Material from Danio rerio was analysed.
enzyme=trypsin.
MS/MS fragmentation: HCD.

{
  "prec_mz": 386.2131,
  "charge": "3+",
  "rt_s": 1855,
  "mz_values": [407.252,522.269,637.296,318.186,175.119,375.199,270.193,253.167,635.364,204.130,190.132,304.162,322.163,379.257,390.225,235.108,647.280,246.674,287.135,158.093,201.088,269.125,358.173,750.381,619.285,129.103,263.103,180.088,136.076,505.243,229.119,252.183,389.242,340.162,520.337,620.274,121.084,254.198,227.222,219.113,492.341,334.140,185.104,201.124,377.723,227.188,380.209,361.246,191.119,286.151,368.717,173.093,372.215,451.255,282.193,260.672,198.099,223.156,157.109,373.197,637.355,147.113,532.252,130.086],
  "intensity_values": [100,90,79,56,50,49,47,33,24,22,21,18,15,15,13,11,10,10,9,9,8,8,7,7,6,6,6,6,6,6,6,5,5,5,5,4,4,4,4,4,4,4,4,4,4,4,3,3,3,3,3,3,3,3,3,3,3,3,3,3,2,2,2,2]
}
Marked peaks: y1 +R = 175.119 | y2 +E = 304.162 | y3 +A = 375.199 | y4 +F = 522.269 | y5 +D = 637.296 | y6 +I = 750.381 | b2 +LR = 270.193 | b3 +H = 407.252 | b3^2 = 204.130 | b4 +I = 520.337 | b4^2 = 260.672 | b5 +D = 635.364 | b5^2 = 318.186 | y1-H2O = 157.109 | y1-NH3 = 158.093 | y2-H2O = 286.151 | y2-NH3 = 287.135 | y3-NH3 = 358.173 | y4-NH3 = 505.243 | y5-H2O = 619.285 | y5-NH3 = 620.274 | b2-H2O = 252.183 | b2-NH3 = 253.167 | b3-H2O = 389.242 | b3-NH3 = 390.225 | a3 = 379.257 | a4 = 492.341 | parent-H2O^3 = 380.209 | AE-CO internal = 173.093 | FA-CO internal = 191.119 | AE internal = 201.088 | ID-CO internal = 201.124 | FA internal = 219.113 | ID internal = 229.119 | DF-CO internal = 235.108 | DF internal = 263.103 | DFA internal = 334.140
Peptide call: LRHIDFAER [0.99]
Precursor error: +2.2 ppm | Explained intensity: 84% | Cleavages seen: 7 of 8 | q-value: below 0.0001